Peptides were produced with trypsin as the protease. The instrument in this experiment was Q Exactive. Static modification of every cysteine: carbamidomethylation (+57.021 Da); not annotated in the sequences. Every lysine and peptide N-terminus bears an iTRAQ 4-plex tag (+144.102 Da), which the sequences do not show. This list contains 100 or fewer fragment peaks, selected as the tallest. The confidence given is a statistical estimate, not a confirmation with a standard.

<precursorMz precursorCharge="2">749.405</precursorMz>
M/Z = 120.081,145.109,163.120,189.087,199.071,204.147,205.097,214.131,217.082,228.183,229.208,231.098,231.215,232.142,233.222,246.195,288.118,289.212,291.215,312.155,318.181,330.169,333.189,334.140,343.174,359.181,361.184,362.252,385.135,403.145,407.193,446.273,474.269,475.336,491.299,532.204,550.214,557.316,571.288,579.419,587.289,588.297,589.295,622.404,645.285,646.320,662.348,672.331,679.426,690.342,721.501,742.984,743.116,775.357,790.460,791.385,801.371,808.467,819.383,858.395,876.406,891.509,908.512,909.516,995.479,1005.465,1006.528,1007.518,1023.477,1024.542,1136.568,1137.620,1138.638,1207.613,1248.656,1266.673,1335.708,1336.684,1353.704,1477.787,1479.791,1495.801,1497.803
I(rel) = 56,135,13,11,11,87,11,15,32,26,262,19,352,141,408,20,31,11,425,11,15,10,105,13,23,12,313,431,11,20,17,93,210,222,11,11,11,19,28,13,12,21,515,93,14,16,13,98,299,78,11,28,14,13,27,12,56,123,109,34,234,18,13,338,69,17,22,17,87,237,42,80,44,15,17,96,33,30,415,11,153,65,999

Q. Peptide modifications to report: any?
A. Modifications to report: none.

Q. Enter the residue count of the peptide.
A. Peptide length = 11 residues.

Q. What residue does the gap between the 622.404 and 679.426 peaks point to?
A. Taking the difference yields 57.022, in agreement with glycine (G), residue mass 57.021.

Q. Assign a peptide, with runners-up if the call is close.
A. SELDTEGFLAK
Est. probability: 99%
Alternatives: -

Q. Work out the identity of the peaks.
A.
120.08	imm(F)
145.11	cleaved tag
189.09	int. DT-CO
199.07	int. DT-H2O
204.15	a1
205.10	int. GF
217.08	int. DT
231.10	int. TE
232.14	b1
288.12	int. TEG
291.22	y1
312.16	int. LDT-H2O
318.18	int. GFL
330.17	int. LDT
333.19	a2
334.14	int. EGF
343.17	b2-H2O
361.18	b2
362.25	y2
403.15	int. DTEG
446.27	a3
474.27	b3
475.34	y3
571.29	b4-H2O
589.30	b4
622.40	y4
662.35	a5
672.33	b5-H2O
679.43	y5
690.34	b5
790.46	y6-H2O
801.37	b6-H2O
808.47	y6
819.38	b6
858.40	b7-H2O
876.41	b7
891.51	y7-H2O
909.52	y7
995.48	a8
1005.47	b8-H2O
1006.53	y8-H2O
1007.52	y8-NH3
1023.48	b8
1024.54	y8
1136.57	b9
1137.62	y9
1248.66	y10-H2O
1266.67	y10
1497.80	p

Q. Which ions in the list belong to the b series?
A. b1, b2, b3, b4, b5, b6, b7, b8 and b9.